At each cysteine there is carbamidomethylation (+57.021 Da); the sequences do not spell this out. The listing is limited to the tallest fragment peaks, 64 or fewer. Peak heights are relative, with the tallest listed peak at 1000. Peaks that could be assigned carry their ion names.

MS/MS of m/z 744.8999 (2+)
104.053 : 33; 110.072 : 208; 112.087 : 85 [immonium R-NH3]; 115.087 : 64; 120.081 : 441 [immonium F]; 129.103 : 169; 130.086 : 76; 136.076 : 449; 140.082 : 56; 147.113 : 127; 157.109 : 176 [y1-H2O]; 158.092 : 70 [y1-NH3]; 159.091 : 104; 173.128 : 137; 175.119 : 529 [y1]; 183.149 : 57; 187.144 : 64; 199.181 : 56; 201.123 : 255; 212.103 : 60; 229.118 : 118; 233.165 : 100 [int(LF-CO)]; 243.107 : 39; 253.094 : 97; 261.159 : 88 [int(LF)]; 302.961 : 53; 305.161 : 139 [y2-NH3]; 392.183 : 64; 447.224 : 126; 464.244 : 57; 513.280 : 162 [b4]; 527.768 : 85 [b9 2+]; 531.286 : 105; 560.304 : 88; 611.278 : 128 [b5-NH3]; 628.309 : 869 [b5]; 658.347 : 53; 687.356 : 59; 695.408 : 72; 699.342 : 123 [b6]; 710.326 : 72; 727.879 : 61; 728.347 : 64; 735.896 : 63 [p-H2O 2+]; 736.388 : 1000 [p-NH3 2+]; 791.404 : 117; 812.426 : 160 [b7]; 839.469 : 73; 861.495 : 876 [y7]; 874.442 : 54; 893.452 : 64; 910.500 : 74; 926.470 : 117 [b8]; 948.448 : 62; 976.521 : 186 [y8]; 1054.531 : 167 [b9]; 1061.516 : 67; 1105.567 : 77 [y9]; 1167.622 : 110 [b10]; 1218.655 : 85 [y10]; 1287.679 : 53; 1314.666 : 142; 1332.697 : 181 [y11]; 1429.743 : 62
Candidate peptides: {"RNIEDALNQLFR": "confident"}
Bonds covered: 11 of 11; Taxon: Homo sapiens; Neutral mass: 1487.785 Da; Order taken from the database: none

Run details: The sample material stems from Homo sapiens. The sample: material: high-grade serous ovarian tumour tissue; clinical group: high-grade serous ovarian cancer. The digestion used trypsin. The peptide ions were fragmented by HCD.